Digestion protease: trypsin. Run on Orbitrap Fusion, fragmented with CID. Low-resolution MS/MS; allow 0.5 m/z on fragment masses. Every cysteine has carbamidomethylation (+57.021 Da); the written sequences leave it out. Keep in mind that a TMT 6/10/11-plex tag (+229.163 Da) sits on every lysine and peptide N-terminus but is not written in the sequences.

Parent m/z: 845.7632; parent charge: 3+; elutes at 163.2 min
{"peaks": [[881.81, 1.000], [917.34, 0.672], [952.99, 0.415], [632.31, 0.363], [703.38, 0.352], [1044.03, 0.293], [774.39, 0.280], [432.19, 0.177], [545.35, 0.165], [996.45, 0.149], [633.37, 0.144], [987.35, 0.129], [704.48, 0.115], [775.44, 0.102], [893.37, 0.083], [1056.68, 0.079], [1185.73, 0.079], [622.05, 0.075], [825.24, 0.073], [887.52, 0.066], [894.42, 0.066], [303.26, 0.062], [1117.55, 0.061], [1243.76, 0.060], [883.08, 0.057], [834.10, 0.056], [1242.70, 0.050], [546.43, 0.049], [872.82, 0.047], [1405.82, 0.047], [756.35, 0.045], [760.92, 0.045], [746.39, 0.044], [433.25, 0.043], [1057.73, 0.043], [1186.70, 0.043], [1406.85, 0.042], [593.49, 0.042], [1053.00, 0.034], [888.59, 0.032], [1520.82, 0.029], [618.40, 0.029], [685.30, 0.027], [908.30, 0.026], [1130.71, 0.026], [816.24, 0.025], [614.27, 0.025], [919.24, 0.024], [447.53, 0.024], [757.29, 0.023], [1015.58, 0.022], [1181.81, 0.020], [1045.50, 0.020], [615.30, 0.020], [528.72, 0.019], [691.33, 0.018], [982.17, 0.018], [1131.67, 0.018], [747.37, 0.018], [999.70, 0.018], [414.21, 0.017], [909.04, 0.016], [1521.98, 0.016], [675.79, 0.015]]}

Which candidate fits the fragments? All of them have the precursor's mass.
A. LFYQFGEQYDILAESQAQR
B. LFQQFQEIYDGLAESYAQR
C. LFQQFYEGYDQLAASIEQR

Answer: C

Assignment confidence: 99%
Ions assigned:
- 303.26: y2
- 432.19: y3
- 433.25: y3 13C
- 545.35: y4
- 546.43: y4 13C
- 614.27: y5-H2O
- 618.40: b3
- 632.31: y5
- 633.37: y5 13C
- 685.30: y6-H2O
- 703.38: y6
- 704.48: y6 13C
- 746.39: b4
- 747.37: b4 13C
- 756.35: y7-H2O
- 757.29: y7-H2O 13C
- 760.92: b10++
- 774.39: y7
- 775.44: y7 13C
- 881.81: b12++
- 887.52: y8
- 888.59: y8 13C
- 893.37: b5
- 917.34: b13++
- 987.35: b15-H2O++ or b15-NH3++
- 996.45: b15++
- 1015.58: y9
- 1044.03: b16-H2O++ or b16-NH3++
- 1056.68: b6
- 1057.73: b6 13C
- 1130.71: y10
- 1131.67: y10 13C
- 1185.73: b7
- 1186.70: b7 13C
- 1242.70: b8
- 1405.82: b9
- 1406.85: b9 13C
- 1520.82: b10
- 1521.98: b10 13C